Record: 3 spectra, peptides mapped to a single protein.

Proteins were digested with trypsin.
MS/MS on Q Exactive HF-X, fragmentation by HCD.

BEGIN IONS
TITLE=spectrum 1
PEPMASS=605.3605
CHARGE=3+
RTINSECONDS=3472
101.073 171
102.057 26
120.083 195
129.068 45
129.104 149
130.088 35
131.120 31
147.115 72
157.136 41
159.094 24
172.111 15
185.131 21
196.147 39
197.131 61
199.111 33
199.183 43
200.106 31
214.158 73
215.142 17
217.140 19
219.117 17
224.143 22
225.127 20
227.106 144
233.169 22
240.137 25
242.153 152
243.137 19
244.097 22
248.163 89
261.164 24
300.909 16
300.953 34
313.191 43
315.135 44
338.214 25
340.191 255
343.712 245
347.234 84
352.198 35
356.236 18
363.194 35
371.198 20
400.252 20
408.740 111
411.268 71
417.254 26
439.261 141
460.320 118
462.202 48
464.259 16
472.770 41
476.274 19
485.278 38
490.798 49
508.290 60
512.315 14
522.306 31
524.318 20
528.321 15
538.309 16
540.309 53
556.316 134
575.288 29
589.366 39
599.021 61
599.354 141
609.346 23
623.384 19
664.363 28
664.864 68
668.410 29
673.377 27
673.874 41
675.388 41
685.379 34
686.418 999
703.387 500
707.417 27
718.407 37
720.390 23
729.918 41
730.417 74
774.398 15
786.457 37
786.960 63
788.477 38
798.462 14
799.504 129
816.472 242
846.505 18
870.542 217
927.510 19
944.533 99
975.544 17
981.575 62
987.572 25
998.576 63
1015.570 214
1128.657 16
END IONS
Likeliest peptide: KINEAFLQALPELVTK
Confidence in the match: secure
Fragment assignments:
* 686.418 = y6
* 703.387 = b6
* 340.191 = int(LPE)
* 343.712 = y6(2+)
* 816.472 = b7
* 870.542 = y8
* 1015.570 = b9
* 120.083 = immonium F
* 101.073 = immonium Q
* 242.153 = int(LQ)
* 129.104 = y1-H2O
* 227.106 = int(PE)
* 599.354 = precursor-H2O(3+)
* 439.261 = int(PELV)
* 556.316 = b5
* 799.504 = y7
* 460.320 = y4
* 408.740 = b7(2+)
* 944.533 = b8
* 248.163 = y2
* 347.234 = y3
* 214.158 = int(LQ-CO)
* 147.115 = y1
* 981.575 = y9-NH3
* 508.290 = b9(2+)
* 540.309 = int(PELVT)
* 490.798 = y9-H2O(2+)
* 462.202 = int(NEAF)
* 315.135 = int(NEA)
* 313.191 = int(LQA)
* 157.136 = int(AL-CO)
* 472.770 = b8(2+)
* 675.388 = a6
* 729.918 = y13(2+)
* 589.366 = y5
* 485.278 = b4
* 788.477 = a7
* 352.198 = b6(2+)
* 130.088 = y1-NH3
* 685.379 = b6-H2O
* 199.111 = int(PE-CO)
* 200.106 = int(QA)
* 668.410 = y6-H2O
* 102.057 = immonium E
* 987.572 = a9
* 261.164 = int(FL)
* 233.169 = int(FL-CO)
* 244.097 = int(NE)
* 185.131 = int(AL)
* 225.127 = int(EL-H2O)
* 400.252 = y7(2+)
* 243.137 = int(EL)
* 927.510 = b8-NH3
* 356.236 = b3
* 215.142 = int(EL-CO)
* 219.117 = int(AF)
* 464.259 = b8-NH3(2+)
* 538.309 = b5-H2O
* 1128.657 = b10
* 528.321 = a5
* 172.111 = int(QA-CO)
* 798.462 = b7-H2O

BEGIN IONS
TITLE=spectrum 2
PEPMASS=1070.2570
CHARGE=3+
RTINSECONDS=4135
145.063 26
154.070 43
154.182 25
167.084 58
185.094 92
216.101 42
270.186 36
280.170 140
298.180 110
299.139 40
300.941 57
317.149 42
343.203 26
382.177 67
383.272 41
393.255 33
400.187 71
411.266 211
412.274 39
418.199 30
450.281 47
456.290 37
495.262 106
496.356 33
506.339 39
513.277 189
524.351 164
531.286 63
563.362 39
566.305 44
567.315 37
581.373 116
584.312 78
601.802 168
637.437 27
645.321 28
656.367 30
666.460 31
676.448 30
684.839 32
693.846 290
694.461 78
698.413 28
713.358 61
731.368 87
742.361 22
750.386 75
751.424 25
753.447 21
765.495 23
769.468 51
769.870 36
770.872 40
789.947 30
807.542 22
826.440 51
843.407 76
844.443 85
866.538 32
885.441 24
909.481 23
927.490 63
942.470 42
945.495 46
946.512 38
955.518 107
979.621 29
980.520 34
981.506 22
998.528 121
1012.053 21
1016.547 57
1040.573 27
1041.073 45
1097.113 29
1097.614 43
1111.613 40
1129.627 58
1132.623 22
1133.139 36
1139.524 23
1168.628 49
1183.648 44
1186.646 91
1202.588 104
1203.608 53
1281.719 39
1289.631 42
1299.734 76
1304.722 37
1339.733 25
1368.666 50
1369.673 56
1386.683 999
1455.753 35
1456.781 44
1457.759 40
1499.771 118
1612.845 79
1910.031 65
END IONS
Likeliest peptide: SGATTLAELTALGLPSILIPSPYVTNDHQTK
Confidence in the match: secure
Fragment assignments:
* 1386.683 = y12
* 693.846 = y12(2+)
* 411.266 = int(LPSI)
* 513.277 = y4
* 601.802 = y10(2+)
* 524.351 = int(PSILI)
* 280.170 = int(LPS-H2O)
* 998.528 = b11-H2O
* 1499.771 = y13
* 298.180 = int(LPS)
* 955.518 = y17(2+)
* 1202.588 = y10
* 185.094 = int(PS)
* 1186.646 = b13
* 731.368 = b8
* 844.443 = b9
* 1612.845 = y14
* 584.312 = b7-H2O
* 843.407 = y7
* 1299.734 = b14
* 750.386 = y13(2+)
* 400.187 = b5-H2O
* 1910.031 = y17
* 531.286 = b6
* 927.490 = b10-H2O
* 713.358 = b8-H2O
* 167.084 = int(PS-H2O)
* 1129.627 = b12
* 1016.547 = b11
* 1369.673 = y12-NH3
* 826.440 = b9-H2O
* 1368.666 = y12-H2O
* 1168.628 = b13-H2O
* 945.495 = b10
* 1041.073 = y19(2+) M+1
* 1097.614 = y20(2+) M+1
* 317.149 = b4
* 942.470 = y8
* 1289.631 = y11
* 216.101 = b3
* 299.139 = b4-H2O
* 1111.613 = b12-H2O
* 1281.719 = b14-H2O
* 946.512 = y17-H2O(2+)
* 684.839 = y12-H2O(2+)
* 418.199 = b5
* 1097.113 = y20(2+)
* 645.321 = y11(2+)
* 1040.573 = y19(2+)
* 343.203 = int(TALG)
* 145.063 = b2
* 1339.733 = y25(2+)
* 1132.623 = y21(2+)
* 742.361 = y6
* 1012.053 = y18(2+)

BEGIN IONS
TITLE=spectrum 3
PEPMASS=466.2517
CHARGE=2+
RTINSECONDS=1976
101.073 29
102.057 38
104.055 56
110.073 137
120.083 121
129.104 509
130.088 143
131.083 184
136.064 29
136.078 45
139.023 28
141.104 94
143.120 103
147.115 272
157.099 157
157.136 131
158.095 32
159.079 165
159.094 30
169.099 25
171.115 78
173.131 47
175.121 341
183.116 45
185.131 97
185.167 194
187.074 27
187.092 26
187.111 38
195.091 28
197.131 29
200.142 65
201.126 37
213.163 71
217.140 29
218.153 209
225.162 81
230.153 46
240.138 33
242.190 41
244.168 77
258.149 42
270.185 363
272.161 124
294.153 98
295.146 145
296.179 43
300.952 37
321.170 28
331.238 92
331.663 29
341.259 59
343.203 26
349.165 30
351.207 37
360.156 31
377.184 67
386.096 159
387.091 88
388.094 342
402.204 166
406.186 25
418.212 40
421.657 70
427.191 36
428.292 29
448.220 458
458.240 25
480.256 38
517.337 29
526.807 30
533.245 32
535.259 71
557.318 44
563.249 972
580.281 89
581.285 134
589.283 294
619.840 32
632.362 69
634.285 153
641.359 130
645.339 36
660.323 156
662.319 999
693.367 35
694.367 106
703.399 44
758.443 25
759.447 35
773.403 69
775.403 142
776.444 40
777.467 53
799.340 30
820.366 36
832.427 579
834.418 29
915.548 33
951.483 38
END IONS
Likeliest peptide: VGIVDASDR
Confidence in the match: secure
Fragment assignments:
* 662.319 = y6
* 563.249 = y5
* 832.427 = y8
* 129.104 = a2
* 448.220 = y4
* 270.185 = b3
* 175.121 = y1
* 185.167 = int(IV-CO)
* 131.083 = int(AS-CO)
* 159.079 = int(AS)
* 157.099 = b2
* 775.403 = y7
* 143.120 = int(GI-CO)
* 171.115 = int(GI)
* 213.163 = int(IV)
* 377.184 = y3
* 242.190 = a3
* 158.095 = y1-NH3
* 360.156 = y3-NH3
* 331.663 = y6(2+)
* 187.074 = int(DA)

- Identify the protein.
  UDP-N-acetylglucosamine--N-acetylmuramyl-(pentapeptide) pyrophosphoryl-undecaprenol N-acetylglucosamine transferase (murG, A0A5F0MDH7, Carnobacterium divergens).

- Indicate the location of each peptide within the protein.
  KINEAFLQALPELVTK (202-217), SGATTLAELTALGLPSILIPSPYVTNDHQTK (270-300), VGIVDASDR (348-356).

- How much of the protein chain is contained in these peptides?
  The covered part amounts to 56 of 367 residues (15%).